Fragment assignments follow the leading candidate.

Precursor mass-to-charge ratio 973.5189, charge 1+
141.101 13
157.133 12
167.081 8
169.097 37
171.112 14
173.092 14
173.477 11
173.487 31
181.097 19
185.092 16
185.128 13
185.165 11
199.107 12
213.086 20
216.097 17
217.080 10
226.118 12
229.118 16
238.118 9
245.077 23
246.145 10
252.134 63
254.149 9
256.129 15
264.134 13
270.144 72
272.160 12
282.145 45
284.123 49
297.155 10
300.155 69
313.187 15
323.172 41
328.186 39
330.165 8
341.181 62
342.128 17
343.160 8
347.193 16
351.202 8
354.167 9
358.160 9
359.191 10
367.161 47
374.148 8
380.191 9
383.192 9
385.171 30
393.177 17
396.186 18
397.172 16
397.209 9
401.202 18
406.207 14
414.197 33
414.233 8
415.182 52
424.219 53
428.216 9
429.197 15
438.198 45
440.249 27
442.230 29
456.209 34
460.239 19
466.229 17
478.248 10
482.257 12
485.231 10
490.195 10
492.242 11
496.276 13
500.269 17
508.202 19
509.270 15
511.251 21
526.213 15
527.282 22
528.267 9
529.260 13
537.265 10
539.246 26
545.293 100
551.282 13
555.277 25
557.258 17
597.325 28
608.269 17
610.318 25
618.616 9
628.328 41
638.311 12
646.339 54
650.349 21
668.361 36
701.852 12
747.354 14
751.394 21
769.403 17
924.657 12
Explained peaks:
ion	m/z
a2	185.17
b3	328.19
y4-H2O	359.19
y5-H2O	460.24
y5	478.25
b5	496.28
b6	597.33
y7-H2O	628.33
y7	646.34
b7-H2O	650.35
b7	668.36
b8-H2O	751.39
b8	769.40
Rank 1: VIDPATATSV - fairly confident, 90%
PTMs: none
Share of listed intensity explained: 15%
Bond coverage: 5 of 9
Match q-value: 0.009
Species: Homo sapiens

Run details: The sample originates from Homo sapiens. Sample details: run type: fraction series; strain: SK-N-MC expressing HLA-A*02:01; material: cells; health: Ewing sarcoma; treatment: untreated; extract: HLA class I peptides (bb7.2 immunoprecipitation); fraction: 4. These are peptides measured without any protease digest. These spectra were measured on Orbitrap Fusion.